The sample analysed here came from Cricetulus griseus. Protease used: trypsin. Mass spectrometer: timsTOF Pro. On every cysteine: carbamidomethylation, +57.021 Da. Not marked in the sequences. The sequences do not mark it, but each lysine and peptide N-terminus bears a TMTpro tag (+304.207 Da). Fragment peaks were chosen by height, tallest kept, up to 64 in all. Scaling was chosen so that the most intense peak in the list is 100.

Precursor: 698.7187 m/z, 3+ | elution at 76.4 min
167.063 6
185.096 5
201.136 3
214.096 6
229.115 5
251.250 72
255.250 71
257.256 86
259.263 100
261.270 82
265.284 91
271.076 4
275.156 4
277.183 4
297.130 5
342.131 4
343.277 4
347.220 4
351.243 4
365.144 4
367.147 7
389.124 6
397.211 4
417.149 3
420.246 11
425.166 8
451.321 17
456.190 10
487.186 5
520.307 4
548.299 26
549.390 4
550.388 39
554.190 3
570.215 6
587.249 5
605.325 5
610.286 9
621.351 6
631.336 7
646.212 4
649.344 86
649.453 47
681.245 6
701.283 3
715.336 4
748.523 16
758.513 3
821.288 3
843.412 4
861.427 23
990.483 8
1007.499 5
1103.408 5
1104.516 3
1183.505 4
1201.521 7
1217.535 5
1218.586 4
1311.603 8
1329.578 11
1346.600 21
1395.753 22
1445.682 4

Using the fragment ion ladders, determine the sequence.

At charge 3+, a precursor m/z of 698.7187 gives a neutral mass of 2093.134 Da.

y ions: C-terminus first, starting mass water plus a proton (19.018):
y1 451.321: +432.303 = K(+304.21)
y2 550.388: +99.067 = V
y3 649.453: +99.065 = V
y4 748.523: +99.070 = V
MH+ minus the last y ion: 1345.62 = a stretch that the mass alone does not identify

b series | from N-terminus | start H+ (1.007):
b1 420.246: +419.239 = D with the terminal +304.21
b2 548.299: +128.053 = Q
b3 649.344: +101.045 = T
b5 861.427: +212.083 = a gap consistent with D + P
b6 990.483: +129.056 = E
b7 1104.516: +114.033 = N
b9 1346.600: +242.084 = a gap consistent with N + Q
b10 1445.682: +99.082 = V
End of the b ladder to MH+ - H2O: 630.45 = a stretch that the mass alone does not identify

From these steps alone: DQT{212.083}EN{242.084}VVVK.

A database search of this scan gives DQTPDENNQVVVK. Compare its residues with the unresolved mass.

- PD: calculated 212.080, observed 212.083
- NQ: calculated 242.102, observed 242.084
Peptide mass: 2093.125 Da (calculated).

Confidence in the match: 0.99
Peak assignments: {"342.131": "internal PDE", "420.246": "b1", "451.321": "y1", "520.307": "a2", "548.299": "b2", "550.388": "y2", "570.215": "internal PDENN", "621.351": "a3", "631.336": "b3-H2O", "649.344": "b3", "649.453": "y3", "748.523": "y4", "843.412": "b5-H2O", "861.427": "b5", "990.483": "b6", "1104.516": "b7", "1201.521": "b8-NH3", "1329.578": "b9-NH3", "1346.600": "b9", "1445.682": "b10"}